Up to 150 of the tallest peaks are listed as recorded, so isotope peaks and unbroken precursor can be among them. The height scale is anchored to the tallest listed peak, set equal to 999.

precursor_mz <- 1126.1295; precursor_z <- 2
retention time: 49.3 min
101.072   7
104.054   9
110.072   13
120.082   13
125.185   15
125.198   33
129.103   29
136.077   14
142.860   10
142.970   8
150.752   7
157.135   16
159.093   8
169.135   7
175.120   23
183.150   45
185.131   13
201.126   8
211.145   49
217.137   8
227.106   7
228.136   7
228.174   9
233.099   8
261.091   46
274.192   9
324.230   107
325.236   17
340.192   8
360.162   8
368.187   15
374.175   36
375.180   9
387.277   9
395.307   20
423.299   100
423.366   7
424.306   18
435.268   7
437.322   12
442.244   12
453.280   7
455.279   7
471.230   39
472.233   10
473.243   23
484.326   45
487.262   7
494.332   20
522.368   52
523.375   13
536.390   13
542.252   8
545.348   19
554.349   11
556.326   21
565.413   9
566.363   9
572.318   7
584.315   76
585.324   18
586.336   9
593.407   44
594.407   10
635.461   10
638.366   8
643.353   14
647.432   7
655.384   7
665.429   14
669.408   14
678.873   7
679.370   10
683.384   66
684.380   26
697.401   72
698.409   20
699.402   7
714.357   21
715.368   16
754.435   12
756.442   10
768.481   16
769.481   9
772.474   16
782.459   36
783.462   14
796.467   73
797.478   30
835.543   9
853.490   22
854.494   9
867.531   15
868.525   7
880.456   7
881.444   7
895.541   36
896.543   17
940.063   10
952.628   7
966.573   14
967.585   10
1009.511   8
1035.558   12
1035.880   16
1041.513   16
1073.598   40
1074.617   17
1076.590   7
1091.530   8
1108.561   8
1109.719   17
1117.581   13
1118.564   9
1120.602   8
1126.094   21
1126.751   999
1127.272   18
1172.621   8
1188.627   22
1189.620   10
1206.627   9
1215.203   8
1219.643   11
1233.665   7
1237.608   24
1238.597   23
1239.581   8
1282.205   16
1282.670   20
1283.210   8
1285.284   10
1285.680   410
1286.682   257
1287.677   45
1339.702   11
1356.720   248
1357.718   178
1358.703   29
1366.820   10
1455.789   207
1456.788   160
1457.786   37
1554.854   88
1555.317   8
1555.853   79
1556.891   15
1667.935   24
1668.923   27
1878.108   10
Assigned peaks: 175.120 -> y1, 274.192 -> y2, 387.277 -> y3, 545.348 -> y5, 772.474 -> y7, 1073.598 -> y10, 1188.627 -> y11, 1285.680 -> y12, 643.353 -> y12 2+, 1356.720 -> y13, 678.873 -> y13 2+, 1455.789 -> y14, 1554.854 -> y15, 1667.935 -> y16, 1878.108 -> y18, 261.091 -> b2, 374.175 -> b3, 471.230 -> b4, 584.315 -> b5, 697.401 -> b6, 796.467 -> b7, 895.541 -> b8, 966.573 -> b9, 1339.702 -> y13-NH3, 233.099 -> a2, 669.408 -> a6, 157.135 -> int AI-CO, 183.150 -> int LP-CO, 185.131 -> int AI, 211.145 -> int LP, 228.136 -> int QV, 324.230 -> int LPI, 423.299 -> int PILV, 522.368 -> int PILVV, 593.407 -> int PILVVA, 101.072 -> imm Q, 104.054 -> imm M, 325.236 -> int LPI 13C, 375.180 -> b3 13C, 424.306 -> int PILV 13C, 472.233 -> b4 13C, 523.375 -> int PILVV 13C, 594.407 -> int PILVVA 13C, 679.370 -> y13 2+ 13C, 698.409 -> b6 13C, 896.543 -> b8 13C, 1189.620 -> y11 13C, 1286.682 -> y12 13C, 1287.677 -> y12 13C2, 1357.718 -> y13 13C, 1456.788 -> y14 13C, 1457.786 -> y14 13C2, 1555.853 -> y15 13C
Interpretation: MELPILVVAPDTAEQVSAIVR
ID confidence: 99%
Alternatives: none close
Modifications: none
Molecular formula: C100H171N25O31S
Intensity explained: 56%
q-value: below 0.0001
Source protein: Oxidoreductase, FAD/iron-sulfur cluster-binding domain protein (DVU_3071, Q726N5)
Location: 135-155
Protein's organism: Nitratidesulfovibrio vulgaris
Order not shown by the fragments: M1-E2, T12-E14, Q15-V16, S17-A18

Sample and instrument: Species listed for the study: Nitratidesulfovibrio vulgaris str. Hildenborough and Methanococcus maripaludis S2. Experimental condition: material: whole cells; medium: CCMA medium, anaerobic, 37 °C; time: stationary phase. The protease used was trypsin. Spectra were acquired by HCD fragmentation; the instrument was Orbitrap Exploris 480.